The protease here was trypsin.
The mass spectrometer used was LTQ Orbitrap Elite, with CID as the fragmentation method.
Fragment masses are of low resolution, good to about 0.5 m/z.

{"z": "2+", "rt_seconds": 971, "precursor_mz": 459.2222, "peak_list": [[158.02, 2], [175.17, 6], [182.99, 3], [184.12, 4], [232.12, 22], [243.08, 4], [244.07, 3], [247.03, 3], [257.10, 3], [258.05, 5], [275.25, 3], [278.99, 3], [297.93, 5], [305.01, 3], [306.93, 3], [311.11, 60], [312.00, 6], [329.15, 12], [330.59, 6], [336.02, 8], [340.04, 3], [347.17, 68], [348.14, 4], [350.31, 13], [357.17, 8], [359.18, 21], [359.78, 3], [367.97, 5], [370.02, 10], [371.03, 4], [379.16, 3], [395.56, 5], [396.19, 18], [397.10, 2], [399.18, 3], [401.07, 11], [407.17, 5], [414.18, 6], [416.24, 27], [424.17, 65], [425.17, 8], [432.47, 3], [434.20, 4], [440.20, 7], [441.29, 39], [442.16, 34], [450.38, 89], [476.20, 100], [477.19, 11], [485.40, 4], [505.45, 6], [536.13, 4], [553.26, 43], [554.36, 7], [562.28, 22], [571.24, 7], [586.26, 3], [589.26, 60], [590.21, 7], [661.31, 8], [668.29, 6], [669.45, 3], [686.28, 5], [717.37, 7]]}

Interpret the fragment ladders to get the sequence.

The precursor ion (m/z 459.2222, charge 2+) has a neutral mass of 916.430 Da.

The y ions, taken from the C-terminus, build up from water plus a proton (19.018):
y1 175.17: +156.15 = R
y2 232.12: +56.95 = G
y3 347.17: +115.05 = D
y4 476.20: +129.03 = E
y5 589.26: +113.06 = L/I
y6 717.37: +128.11 = K/Q
Between the last y ion and the whole peptide (MH+): 200.07 = a gap that may be A + E, or C + P, or L/I + S, or T + V (this step gives no order)

Beginning at a proton (1.007), read the b ions from the N-terminus:
b(n) 329.15: +328.14 = a stretch of undetermined residues
b(n) 686.28: +357.13 = a stretch of undetermined residues
From the last b ion up to MH+ less water: 213.15 = a gap that may be G + R, or N + V (this step gives no order)

From these steps alone: (200.07 Da)(K/Q)LEDGR. I and L are not distinguished.

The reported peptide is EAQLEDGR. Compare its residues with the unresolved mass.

EA accounts for the 200.07 gap (calc. 200.080).
Whole peptide: calculated 916.425 Da, measured 916.430.

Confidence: 99%
Assignments:
175.17  y1
182.99  b2-H2O
232.12  y2
311.11  b3-H2O
329.15  b3
347.17  y3
350.31  y6-H2O^2
359.18  y6^2
424.17  b4-H2O
450.38  parent-H2O^2
476.20  y4
477.19  y4+i
553.26  b5-H2O
554.36  b5-H2O+i
589.26  y5
590.21  y5+i
668.29  b6-H2O
669.45  b6-H2O+i
686.28  b6
717.37  y6